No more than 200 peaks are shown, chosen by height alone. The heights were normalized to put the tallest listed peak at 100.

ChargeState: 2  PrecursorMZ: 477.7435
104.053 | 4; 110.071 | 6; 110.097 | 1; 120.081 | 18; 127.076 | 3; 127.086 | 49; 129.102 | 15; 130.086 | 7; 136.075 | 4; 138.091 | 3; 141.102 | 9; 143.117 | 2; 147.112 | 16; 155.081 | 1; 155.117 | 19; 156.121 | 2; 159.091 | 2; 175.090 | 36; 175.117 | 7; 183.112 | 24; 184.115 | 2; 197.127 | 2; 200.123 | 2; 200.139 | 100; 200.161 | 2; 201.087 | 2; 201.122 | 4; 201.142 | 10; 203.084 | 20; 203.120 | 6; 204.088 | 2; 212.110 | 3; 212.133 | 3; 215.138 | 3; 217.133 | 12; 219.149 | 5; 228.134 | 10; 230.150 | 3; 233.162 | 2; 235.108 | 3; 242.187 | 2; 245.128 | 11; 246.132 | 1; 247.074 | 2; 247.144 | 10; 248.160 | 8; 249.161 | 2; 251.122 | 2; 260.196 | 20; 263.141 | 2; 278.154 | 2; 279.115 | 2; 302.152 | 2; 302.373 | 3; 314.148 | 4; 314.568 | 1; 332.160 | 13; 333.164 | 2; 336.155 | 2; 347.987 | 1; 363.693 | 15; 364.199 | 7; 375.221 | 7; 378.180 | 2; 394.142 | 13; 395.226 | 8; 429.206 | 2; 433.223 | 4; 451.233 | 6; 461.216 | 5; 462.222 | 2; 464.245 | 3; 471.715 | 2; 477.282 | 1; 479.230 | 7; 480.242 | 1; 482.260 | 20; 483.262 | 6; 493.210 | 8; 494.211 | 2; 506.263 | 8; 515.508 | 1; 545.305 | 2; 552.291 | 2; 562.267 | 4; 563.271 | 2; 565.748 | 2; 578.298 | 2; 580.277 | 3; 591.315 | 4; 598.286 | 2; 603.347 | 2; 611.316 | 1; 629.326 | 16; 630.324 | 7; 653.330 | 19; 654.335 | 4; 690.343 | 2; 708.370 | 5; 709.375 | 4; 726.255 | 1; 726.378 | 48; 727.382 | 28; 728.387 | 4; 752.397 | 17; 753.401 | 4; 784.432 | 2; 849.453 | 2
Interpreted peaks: 147.112 -> y1 | 260.196 -> y2 | 375.221 -> y3 | 506.263 -> y4 | 653.330 -> y5 | 752.397 -> y6 | 203.084 -> b2 | 302.152 -> b3 | 129.102 -> y1-H2O | 130.086 -> y1-NH3 | 242.187 -> y2-H2O | 433.223 -> y7-H2O++ | 175.090 -> a2 | 378.180 -> int(MVF) | 394.142 -> int(FMD) | 493.210 -> int(VFMD) | 104.053 -> Imm-M | 120.081 -> Imm-F | 204.088 -> b2 13C | 494.211 -> int(VFMD) 13C | 654.335 -> y5 13C | 753.401 -> y6 13C
What it could be: {"AMVFMDIK": 0.99}
PTMs: none; Error: +1.0 ppm; Cleavages seen: 6 of 7; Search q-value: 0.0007; Order taken from the database: A1-M2

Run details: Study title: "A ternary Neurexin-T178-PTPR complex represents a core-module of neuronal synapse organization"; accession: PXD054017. The study covers Mus musculus and Rattus norvegicus. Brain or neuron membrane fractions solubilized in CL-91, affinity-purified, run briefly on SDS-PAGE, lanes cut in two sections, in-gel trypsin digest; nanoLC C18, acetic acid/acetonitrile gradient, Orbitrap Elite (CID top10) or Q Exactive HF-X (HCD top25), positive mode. Recorded for this sample: material: brain membrane fraction; treatment: none (input membranes); method: Q Exactive HF-X, HCD top25. The proteins had been digested by trypsin. Fragmentation technique: HCD.